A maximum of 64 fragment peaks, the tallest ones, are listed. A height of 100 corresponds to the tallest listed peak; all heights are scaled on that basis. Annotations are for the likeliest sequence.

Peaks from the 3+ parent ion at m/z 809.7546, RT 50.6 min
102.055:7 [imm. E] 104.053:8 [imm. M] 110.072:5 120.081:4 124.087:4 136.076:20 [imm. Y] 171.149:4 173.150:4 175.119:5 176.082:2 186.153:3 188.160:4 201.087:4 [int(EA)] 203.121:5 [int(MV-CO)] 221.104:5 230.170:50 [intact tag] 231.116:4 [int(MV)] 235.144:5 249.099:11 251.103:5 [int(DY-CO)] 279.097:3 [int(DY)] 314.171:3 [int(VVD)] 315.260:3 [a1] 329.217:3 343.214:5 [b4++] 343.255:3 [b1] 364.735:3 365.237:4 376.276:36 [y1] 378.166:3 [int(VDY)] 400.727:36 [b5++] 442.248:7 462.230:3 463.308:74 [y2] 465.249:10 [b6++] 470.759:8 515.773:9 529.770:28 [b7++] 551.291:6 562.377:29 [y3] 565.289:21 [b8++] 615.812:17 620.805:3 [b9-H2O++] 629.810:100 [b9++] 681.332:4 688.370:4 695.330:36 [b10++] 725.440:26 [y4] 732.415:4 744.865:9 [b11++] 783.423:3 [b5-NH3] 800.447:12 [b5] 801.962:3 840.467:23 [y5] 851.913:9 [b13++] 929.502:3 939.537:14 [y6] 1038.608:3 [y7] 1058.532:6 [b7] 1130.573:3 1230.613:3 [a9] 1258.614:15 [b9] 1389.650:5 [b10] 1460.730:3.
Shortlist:
1. (+229.16)-LRGEDEEAEMVVDYVSK(+229.16) (99%)
Modified residues: a TMT 6/10/11-plex tag on the N-terminus and a TMT 6/10/11-plex tag on K17
Precursor error: +0.6 ppm
Matched intensity: 82%
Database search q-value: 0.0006
Taxon: Mus musculus

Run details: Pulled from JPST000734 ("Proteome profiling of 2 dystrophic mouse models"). The sample was sourced from Mus musculus. The enzyme used for digestion was trypsin. Instrument used: Q Exactive. Fragmentation used: HCD.